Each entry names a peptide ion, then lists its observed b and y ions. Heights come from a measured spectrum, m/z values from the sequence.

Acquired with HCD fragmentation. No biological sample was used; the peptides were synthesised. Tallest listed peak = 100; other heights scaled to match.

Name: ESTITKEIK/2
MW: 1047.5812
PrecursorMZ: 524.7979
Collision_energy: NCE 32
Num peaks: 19
147.113 53 y1
217.082 13 b2
260.197 63 y2
309.695 2 y5^2
318.130 11 b3
366.237 9 y6^2
389.239 15 y3
416.761 24 y7^2
431.214 2 b4
460.277 24 y8^2
517.334 26 y4
532.261 2 b5
618.382 100 y5
660.356 5 b6
731.466 35 y6
789.399 17 b7
832.514 33 y7
902.483 6 b8
919.546 9 y8

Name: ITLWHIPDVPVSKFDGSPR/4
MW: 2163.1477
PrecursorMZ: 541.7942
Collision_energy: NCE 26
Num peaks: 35
175.119 1 y1
215.139 33 b2
326.184 2 b5^2
339.664 2 y6^2
363.861 31 y10^3
382.726 6 b6^2
396.884 3 y11^3
403.711 1 y7^2
416.225 6 y4
447.227 7 y8^2
467.577 24 y13^3
488.766 5 b8^2
496.762 4 y9^2
505.272 2 y14^3
531.252 5 y5
545.288 80 y10^2
550.958 18 y15^3
586.827 1 b10^2
594.822 32 y11^2
612.985 23 y16^3
650.679 89 y17^3
651.361 74 b5
678.321 9 y6
684.362 100 y18^3
700.862 84 y13^2
757.404 15 y14^2
764.445 11 b6
806.416 2 y7
825.934 11 y15^2
893.448 7 y8
976.525 10 b8
992.516 1 y9
1075.594 7 b9
1089.569 5 y10
1400.717 2 y13

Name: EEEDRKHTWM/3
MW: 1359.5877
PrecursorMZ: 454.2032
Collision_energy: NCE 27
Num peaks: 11
150.058 100 y1
259.092 4 b2
336.138 9 y2
429.724 10 y6^2
437.185 3 y3
462.712 5 b7^2
487.237 18 y7^2
513.236 11 b8^2
551.759 37 y8^2
606.276 32 b9^2
616.280 19 y9^2